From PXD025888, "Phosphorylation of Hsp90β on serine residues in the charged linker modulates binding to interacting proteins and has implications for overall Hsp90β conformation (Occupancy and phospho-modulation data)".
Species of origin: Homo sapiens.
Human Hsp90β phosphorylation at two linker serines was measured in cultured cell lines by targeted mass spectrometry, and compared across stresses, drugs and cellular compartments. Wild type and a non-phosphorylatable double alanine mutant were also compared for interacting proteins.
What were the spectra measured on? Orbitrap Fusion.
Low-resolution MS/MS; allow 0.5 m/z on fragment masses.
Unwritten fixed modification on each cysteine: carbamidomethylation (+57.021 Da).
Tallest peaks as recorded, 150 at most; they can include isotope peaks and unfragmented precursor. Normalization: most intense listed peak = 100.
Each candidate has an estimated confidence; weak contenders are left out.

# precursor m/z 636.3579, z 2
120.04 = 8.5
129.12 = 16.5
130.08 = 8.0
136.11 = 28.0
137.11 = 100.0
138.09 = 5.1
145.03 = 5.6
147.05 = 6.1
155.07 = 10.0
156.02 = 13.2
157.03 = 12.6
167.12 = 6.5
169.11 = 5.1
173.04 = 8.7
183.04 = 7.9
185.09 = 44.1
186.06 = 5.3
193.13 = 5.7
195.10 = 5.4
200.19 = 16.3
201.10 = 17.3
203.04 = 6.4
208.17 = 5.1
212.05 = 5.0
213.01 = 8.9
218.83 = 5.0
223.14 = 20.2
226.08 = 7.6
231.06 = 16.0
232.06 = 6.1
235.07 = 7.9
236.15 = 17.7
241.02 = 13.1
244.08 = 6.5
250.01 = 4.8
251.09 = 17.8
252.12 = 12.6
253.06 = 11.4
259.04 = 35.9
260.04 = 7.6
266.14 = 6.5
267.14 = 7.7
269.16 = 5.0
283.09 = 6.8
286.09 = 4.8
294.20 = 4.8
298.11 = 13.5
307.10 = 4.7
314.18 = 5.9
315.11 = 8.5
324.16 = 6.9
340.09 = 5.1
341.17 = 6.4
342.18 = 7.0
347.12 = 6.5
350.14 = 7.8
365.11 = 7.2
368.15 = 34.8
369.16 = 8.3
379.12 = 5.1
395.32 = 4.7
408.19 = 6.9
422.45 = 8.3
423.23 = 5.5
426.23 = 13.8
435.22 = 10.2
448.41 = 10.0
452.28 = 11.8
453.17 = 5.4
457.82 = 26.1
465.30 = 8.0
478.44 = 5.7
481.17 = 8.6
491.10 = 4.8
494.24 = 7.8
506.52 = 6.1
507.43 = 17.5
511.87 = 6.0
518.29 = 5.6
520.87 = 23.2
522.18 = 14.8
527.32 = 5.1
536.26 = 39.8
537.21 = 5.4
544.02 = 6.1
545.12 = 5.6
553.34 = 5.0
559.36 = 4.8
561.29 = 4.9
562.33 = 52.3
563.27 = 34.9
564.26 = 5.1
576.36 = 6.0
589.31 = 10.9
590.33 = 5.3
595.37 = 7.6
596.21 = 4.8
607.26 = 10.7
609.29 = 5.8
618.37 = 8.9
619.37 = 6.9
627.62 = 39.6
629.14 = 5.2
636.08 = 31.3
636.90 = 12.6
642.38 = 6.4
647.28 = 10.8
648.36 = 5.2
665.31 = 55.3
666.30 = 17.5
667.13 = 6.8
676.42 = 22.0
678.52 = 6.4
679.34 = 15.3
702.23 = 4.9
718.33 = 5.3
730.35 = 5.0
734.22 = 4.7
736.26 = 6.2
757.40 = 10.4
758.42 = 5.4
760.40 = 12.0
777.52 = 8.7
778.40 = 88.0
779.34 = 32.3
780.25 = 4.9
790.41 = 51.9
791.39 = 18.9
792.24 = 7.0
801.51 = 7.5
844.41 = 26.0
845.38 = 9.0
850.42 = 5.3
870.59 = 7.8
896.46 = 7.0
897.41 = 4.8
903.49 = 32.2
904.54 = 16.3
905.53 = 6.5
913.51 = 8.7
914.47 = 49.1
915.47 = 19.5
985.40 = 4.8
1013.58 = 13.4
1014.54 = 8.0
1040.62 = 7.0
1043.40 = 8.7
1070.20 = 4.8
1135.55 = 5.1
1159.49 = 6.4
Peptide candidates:
#1 EEVK(+8)LETHIR(+10) (confidence 0.99)
Modifications: a heavy SILAC label on K4 and a heavy SILAC label on R10 | Error: +1.0 ppm | From protein: Insulin-like growth factor 2 mRNA-binding protein 1 (IGF2BP1, Q9NZI8) | Protein's organism: Homo sapiens | Neutral mass: 1270.701 Da | Stretches of unproven order: none
Peak assignments: y1 +R(+10) 185.09, y2 +I 298.11, y3 +H 435.22, y4 +T 536.26, y5 +E 665.31, y6 +L 778.40, y7 +K(+8) 914.47, y7 2+ 457.82, y8 +V 1013.58, y8 2+ 507.43, b2 +EE 259.04, b4 +VK(+8) 494.24, b5 +L 607.26, b6 +E 736.26, y1-H2O 167.12, y4-H2O 518.29, y5-H2O 647.28, y6-H2O 760.40, y7-H2O 896.46, b2-H2O 241.02, b3-H2O 340.09, b5-H2O 589.31, b6-H2O 718.33, a2 231.06, parent-H2O 2+ 627.62, y4 iso1 537.21, y5 iso1 666.30, y6 iso1 779.34, y7 iso1 915.47, y8 iso1 1014.54